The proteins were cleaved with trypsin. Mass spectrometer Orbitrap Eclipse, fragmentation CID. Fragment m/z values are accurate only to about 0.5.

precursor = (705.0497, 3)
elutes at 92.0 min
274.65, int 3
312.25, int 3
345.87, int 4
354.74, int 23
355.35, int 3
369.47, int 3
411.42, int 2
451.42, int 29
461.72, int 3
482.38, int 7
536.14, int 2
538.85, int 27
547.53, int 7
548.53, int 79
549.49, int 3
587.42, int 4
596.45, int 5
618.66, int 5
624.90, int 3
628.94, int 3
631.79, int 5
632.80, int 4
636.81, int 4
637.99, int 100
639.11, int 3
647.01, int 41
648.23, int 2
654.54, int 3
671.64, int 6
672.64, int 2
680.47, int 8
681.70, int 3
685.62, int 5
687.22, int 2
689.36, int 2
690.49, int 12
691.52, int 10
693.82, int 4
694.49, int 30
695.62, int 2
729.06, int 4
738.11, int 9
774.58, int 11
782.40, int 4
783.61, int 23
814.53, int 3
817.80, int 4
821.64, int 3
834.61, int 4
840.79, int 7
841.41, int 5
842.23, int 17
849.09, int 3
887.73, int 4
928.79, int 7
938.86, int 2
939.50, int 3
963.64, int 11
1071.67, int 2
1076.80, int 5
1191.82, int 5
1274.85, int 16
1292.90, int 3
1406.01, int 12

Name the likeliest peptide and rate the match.
1. [+304.2071]-LEASEELDTIC[+57.0215]PK[+304.2071] (confidence 99%)

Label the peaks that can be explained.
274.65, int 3 ?
312.25, int 3 ?
345.87, int 4 ?
354.74, int 23 y3(2+)
355.35, int 3 ?
369.47, int 3 ?
411.42, int 2 y4(2+)
451.42, int 29 y1
461.72, int 3 ?
482.38, int 7 b6(2+)
536.14, int 2 ?
538.85, int 27 b7(2+)
547.53, int 7 b2
548.53, int 79 y2
549.49, int 3 y2 M+1
587.42, int 4 b8-H2O(2+)
596.45, int 5 b8(2+)
618.66, int 5 b3
624.90, int 3 ?
628.94, int 3 ?
631.79, int 5 ?
632.80, int 4 ?
636.81, int 4 ?
637.99, int 100 b9-H2O(2+)
639.11, int 3 ?
647.01, int 41 b9(2+)
648.23, int 2 ?
654.54, int 3 ?
671.64, int 6 ?
672.64, int 2 ?
680.47, int 8 ?
681.70, int 3 ?
685.62, int 5 ?
687.22, int 2 ?
689.36, int 2 ?
690.49, int 12 y3-H2O
691.52, int 10 ?
693.82, int 4 ?
694.49, int 30 b10-H2O(2+)
695.62, int 2 ?
729.06, int 4 ?
738.11, int 9 ?
774.58, int 11 b11-H2O(2+)
782.40, int 4 ?
783.61, int 23 b11(2+)
814.53, int 3 ?
817.80, int 4 ?
821.64, int 3 y4
834.61, int 4 b5
840.79, int 7 ?
841.41, int 5 ?
842.23, int 17 ?
849.09, int 3 ?
887.73, int 4 ?
928.79, int 7 ?
938.86, int 2 ?
939.50, int 3 ?
963.64, int 11 b6
1071.67, int 2 ?
1076.80, int 5 b7
1191.82, int 5 b8
1274.85, int 16 b9-H2O
1292.90, int 3 b9
1406.01, int 12 b10

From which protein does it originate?
Glutaredoxin-3 (GLRX3, O76003), residues 219 to 231.

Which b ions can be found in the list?
b2, b3, b5, b6, b7, b8, b9, b10 and b11.

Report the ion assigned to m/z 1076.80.
The ion b7 gives the peak at m/z 1076.80; it corresponds to the first 7 residues (LEASEEL), charge 1+.

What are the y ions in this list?
y1, y2, y3 and y4.